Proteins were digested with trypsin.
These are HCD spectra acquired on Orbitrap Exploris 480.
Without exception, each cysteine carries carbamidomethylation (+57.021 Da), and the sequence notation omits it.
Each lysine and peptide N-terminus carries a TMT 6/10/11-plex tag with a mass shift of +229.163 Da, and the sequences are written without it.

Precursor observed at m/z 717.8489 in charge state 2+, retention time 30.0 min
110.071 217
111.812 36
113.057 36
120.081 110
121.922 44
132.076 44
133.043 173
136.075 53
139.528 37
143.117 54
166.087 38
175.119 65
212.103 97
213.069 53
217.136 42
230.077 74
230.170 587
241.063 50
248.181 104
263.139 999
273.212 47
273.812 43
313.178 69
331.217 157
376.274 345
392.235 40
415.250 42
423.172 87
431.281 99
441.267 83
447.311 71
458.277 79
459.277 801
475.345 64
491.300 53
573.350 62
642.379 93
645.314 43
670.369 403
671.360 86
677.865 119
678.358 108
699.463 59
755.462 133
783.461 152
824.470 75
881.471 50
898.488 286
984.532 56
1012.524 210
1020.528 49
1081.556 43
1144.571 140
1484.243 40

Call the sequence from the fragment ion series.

The precursor ion (m/z 717.8489, charge 2+) has a neutral mass of 1433.683 Da.

y ladder as read from the C-terminus, with water plus a proton (19.018) as the base:
y1 166.087: +147.069 = F
y2 263.139: +97.052 = P
y3 423.172: +160.033 = C(+57.02)
The whole peptide (MH+) lies 1011.52 above the last y ion, matching an unassigned stretch

In the b series, reading runs from the N-terminus and begins at a proton (1.007):
b1 331.217: +330.210 = T with the terminal +229.16
b2 459.277: +128.060 = Q
b4 670.369: +211.092 = perhaps N + P (order unknown)
b5 783.461: +113.092 = L/I
b6 898.488: +115.027 = D
b7 1012.524: +114.036 = N
What remains between the final b ion and the whole peptide (MH+, less water)? 404.16 = an unassigned stretch

Sequence with mass gaps: TQ(211.092 Da)LDNCPF. L is written for L/I.

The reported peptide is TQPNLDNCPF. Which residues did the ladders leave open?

PN accounts for the 211.092 gap (calc. 211.096).
The peptide's calculated mass is 1433.681 Da.

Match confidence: very high
Ions assigned: [(120.081, "imm F"), (133.043, "imm C(cam)"), (166.087, "y1"), (212.103, "int(PN)"), (230.077, "int(DN)"), (230.170, "whole tag"), (263.139, "y2"), (331.217, "b1"), (423.172, "y3"), (431.281, "a2"), (441.267, "b2-H2O"), (459.277, "b2"), (642.379, "a4"), (670.369, "b4"), (755.462, "a5"), (783.461, "b5"), (881.471, "b6-NH3"), (898.488, "b6"), (984.532, "a7"), (1012.524, "b7")]